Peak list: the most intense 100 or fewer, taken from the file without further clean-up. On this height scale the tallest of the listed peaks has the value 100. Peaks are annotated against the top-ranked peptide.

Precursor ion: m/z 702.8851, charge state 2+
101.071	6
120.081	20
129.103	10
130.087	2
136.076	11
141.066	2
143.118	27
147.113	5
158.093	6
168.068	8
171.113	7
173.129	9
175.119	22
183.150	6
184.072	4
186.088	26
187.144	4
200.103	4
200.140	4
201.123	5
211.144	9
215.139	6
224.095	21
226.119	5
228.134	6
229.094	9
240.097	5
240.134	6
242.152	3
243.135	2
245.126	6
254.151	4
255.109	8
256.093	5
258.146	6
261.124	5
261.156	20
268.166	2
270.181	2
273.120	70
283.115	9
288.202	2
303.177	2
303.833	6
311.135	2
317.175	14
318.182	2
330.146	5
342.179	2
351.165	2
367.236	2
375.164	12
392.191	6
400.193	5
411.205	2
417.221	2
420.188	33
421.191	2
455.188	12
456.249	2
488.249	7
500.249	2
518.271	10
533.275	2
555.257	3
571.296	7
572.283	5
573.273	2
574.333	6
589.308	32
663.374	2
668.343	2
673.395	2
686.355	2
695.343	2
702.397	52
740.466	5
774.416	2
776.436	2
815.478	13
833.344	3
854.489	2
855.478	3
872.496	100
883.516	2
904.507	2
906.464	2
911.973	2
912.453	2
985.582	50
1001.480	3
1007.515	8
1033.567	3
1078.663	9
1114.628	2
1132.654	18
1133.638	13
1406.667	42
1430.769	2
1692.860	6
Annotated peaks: 101.071 [immonium Q], 120.081 [immonium F], 143.118 [internal LG-CO], 158.093 [y1-NH3+], 171.113 [internal LG], 175.119 [y1+], 245.126 [a2+], 255.109 [b2-H2O+], 256.093 [b2-NH3+], 273.120 [b2+], 303.177 [y2+], 318.182 [internal FLG], 392.191 [a3+], 400.193 [y3-NH3+], 417.221 [y3+], 420.188 [b3+], 421.191 [b3+ isotope], 518.271 [y4+], 533.275 [b4+], 571.296 [y5-H2O+], 572.283 [b5-H2O+], 573.273 [b5-NH3+], 589.308 [y5+], 686.355 [b6-NH3+], 815.478 [y7+], 854.489 [y8-H2O+], 855.478 [y8-NH3+], 872.496 [y8+], 985.582 [y9+], 1114.628 [y10-H2O+], 1132.654 [y10+]
What it could be:
1. [+57.0215]-TNFLGLLATNQR, 0.50
Neutral mass: 1403.756 Da

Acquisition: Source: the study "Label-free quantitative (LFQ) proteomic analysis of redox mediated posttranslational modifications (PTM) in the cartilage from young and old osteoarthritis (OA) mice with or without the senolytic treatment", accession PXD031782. The sample was sourced from Mus musculus. Experimental condition: strain: C57BL/6; material: knee joint cartilage; health: osteoarthritis (anterior cruciate ligament transection). enzyme=trypsin. Spectra were acquired on Q Exactive HF.